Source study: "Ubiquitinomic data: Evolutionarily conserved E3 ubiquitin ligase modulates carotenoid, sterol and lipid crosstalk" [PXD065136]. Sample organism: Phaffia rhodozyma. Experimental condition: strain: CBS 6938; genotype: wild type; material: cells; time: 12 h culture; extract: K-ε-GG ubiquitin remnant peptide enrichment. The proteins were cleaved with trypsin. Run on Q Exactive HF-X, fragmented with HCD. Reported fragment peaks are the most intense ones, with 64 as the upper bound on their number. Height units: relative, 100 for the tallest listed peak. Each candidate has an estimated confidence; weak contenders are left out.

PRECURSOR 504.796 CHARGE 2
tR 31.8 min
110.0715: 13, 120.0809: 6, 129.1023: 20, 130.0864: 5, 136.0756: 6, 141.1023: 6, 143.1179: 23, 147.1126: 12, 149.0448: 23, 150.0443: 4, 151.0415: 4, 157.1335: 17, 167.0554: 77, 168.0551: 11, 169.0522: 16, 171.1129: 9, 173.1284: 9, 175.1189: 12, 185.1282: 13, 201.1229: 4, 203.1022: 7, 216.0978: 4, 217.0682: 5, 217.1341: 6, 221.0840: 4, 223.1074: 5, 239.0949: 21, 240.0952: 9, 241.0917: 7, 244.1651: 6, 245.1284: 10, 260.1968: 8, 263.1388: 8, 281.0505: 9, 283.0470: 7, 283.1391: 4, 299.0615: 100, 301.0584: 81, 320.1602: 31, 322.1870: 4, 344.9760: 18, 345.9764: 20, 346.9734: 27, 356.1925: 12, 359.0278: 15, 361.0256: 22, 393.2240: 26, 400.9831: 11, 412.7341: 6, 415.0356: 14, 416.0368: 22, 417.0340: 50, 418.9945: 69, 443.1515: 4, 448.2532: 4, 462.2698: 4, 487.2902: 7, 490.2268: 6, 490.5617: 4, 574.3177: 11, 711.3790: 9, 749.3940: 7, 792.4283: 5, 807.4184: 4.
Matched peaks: [(147.11, "y1 +K"), (260.20, "y2 +L"), (574.32, "y5 +GQE"), (711.38, "y6 +H"), (356.19, "y6²⁺"), (412.73, "y7²⁺ +L"), (448.25, "y8²⁺ +A"), (185.13, "b2 +LA"), (749.39, "b7"), (129.10, "y1-H2O"), (130.09, "y1-NH3"), (157.13, "a2"), (110.07, "imm. H")]
Best hit: LALHGQELK (90%)
Share of listed intensity explained: 14% | Cleavages seen: 6 of 8 | From protein: Rna-binding protein nrd1 (A0A0F7SMR7) | Location: 130-138 | Protein's organism: Phaffia rhodozyma | Observed mass: 1007.577 Da | Order not shown by the fragments: G5-E7